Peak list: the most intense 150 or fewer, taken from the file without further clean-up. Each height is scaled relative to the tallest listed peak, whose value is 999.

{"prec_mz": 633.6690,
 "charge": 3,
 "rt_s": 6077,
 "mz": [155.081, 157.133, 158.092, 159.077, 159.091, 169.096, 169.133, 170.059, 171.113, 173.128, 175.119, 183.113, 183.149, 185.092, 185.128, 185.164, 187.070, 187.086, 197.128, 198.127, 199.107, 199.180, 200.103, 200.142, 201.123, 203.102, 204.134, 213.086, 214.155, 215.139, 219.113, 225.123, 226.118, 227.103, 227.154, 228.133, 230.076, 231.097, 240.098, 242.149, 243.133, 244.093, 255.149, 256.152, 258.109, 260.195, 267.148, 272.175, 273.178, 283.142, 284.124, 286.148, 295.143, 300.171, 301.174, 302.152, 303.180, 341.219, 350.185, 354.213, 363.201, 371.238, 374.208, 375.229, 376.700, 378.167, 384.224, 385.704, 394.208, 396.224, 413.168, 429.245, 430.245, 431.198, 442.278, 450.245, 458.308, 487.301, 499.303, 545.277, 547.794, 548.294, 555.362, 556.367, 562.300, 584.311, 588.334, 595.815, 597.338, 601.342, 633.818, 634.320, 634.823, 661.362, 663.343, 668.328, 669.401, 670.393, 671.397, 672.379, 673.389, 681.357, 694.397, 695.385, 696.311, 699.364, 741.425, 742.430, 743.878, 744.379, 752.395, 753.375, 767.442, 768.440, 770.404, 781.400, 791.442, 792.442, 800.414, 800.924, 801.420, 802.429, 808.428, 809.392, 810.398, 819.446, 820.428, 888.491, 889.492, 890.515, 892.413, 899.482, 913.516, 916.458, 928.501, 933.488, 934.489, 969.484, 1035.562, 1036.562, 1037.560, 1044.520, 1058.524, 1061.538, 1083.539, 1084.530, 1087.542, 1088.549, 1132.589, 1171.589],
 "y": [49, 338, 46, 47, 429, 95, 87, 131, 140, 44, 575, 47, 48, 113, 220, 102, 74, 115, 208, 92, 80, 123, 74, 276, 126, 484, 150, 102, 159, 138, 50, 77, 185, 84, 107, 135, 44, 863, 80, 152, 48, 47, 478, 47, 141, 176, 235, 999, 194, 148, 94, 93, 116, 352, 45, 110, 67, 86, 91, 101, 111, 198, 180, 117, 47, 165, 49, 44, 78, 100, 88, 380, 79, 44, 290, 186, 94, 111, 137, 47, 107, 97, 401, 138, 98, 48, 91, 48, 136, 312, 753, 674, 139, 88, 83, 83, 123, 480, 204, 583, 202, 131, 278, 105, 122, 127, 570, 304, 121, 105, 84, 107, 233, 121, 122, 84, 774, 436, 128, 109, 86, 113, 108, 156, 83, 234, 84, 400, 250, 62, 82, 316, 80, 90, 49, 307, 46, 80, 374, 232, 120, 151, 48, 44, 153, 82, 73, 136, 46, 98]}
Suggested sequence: WLIGMLEQHPPPAPQGK
Conf.: 90%
Other possibilities: none
Chemical formula: C88H135N23O22S
Error: -1.1 ppm
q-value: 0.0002
Protein: GTPase Der (der, Q5LR04)
Protein positions: 389-405
Marked peaks: 204.134 y2, 429.245 y4, 597.338 y6, 791.442 y8, 396.224 y8²⁺, 928.501 y9, 743.878 y14²⁺, 800.414 y15²⁺, 300.171 b2, 272.175 a2, 159.091 immonium W, 273.178 a2+i, 301.174 b2+i, 430.245 y4+i, 744.379 y14²⁺+i, 792.442 y8+i

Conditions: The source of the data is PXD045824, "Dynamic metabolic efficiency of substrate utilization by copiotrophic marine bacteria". The study's record names Alteromonas macleodii and Ruegeria pomeroyi DSS-3. Experimental condition: strain: DSS-3; material: cells; medium: acetate. The proteins were cleaved with trypsin. The mass spectrometer was Orbitrap Fusion.